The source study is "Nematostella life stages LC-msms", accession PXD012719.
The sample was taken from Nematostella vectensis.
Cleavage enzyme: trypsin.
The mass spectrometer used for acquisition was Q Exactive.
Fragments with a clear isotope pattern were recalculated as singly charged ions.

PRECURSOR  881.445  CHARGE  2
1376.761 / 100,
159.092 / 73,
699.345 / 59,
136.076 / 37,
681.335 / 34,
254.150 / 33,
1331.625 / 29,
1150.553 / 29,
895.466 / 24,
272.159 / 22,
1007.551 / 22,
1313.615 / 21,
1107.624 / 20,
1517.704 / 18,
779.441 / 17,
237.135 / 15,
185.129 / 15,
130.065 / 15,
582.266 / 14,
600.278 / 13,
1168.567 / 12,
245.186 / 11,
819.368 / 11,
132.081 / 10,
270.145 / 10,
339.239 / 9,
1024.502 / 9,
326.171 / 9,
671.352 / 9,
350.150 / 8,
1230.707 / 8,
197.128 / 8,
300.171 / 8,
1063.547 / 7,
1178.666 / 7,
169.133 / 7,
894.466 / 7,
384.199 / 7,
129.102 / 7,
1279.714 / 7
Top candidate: VHFDTVPVEGSYWIL, probability 99%
Modified residues: none | Chemical formula: C85H120N18O23 | Calculated mass: 1760.8774 Da | Matched intensity: 59% | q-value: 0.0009 | Source protein: Lipocalin/cytosolic fatty-acid binding domain-containing protein (NEMVEDRAFT_v1g170611, A7SH61) | Organism: Nematostella vectensis | Measured neutral mass: 1760.875 Da | Order not fixed by the main ion series: V1-H2, D4-T5, P7-V8, G10-S11
Ions assigned: y2 at 245.186, y9 at 1063.547, b2 at 237.135, b3 at 384.199, b5 at 600.278, b6 at 699.345, b8 at 895.466, b9 at 1024.502, b11 at 1168.567, b12 at 1331.625, b13 at 1517.704, b5-H2O at 582.266, b6-H2O at 681.335, b11-H2O at 1150.553, b12-H2O at 1313.615, a6 at 671.352, int(VP-CO) at 169.133, int(VP) at 197.128, int(WI) at 300.171, int(PVE) at 326.171, int(YW) at 350.150, imm(Y) at 136.076, imm(W) at 159.092